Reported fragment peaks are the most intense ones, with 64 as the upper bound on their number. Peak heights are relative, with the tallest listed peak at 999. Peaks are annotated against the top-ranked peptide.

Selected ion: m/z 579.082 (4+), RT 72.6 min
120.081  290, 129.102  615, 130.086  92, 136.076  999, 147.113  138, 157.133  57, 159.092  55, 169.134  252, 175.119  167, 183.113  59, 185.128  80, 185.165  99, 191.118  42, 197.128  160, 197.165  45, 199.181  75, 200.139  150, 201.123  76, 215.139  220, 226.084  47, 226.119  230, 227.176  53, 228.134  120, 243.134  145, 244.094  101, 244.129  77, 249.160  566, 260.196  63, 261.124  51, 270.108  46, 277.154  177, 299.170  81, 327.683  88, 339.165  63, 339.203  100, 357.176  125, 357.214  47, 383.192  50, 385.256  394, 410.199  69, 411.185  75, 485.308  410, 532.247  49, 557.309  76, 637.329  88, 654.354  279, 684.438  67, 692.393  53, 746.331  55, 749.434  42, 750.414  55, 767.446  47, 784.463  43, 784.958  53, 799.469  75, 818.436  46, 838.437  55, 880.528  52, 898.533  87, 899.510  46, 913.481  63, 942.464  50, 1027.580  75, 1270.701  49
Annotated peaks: y1 +K at 147.113, y2 +I at 260.196, y4 +PQ at 485.308, y6 +AK at 684.438, y7 +D at 799.469, y8 +V at 898.533, y9 +E at 1027.580, y11 +DK at 1270.701, y12(2+) +L at 692.393, y14(2+) +AL at 784.463, b2 +IY at 277.154, y1-18 at 129.102, y1-17 at 130.086, y8-18 at 880.528, a2 at 249.160, int. NLA at 299.170, int. IEN-18 at 339.165, int. PQI at 339.203, int. IEN at 357.176, int. LDK at 357.214, Y immonium at 136.076, y14(2+) iso1 at 784.958
Peptide: IYIENLALLDKEVDAKPQIK 99%
Mods: none
Share of listed intensity explained: 48%
From protein: PolyA polymerase family protein (TDE_1726, Q73LY6)
Taxon: Treponema denticola
Precursor neutral mass: 2312.299 Da
Residues the ladder does not order: I1-Y2, I3-L6, A7-L8, D10-K11, A15-K16, P17-Q18

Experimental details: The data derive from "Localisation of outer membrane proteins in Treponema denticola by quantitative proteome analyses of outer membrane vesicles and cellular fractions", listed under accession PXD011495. The biological source of the sample is Treponema denticola ATCC 35405. Sample details: strain: ATCC 35405. The proteins had been digested by trypsin. Mass spectrometer: Q Exactive.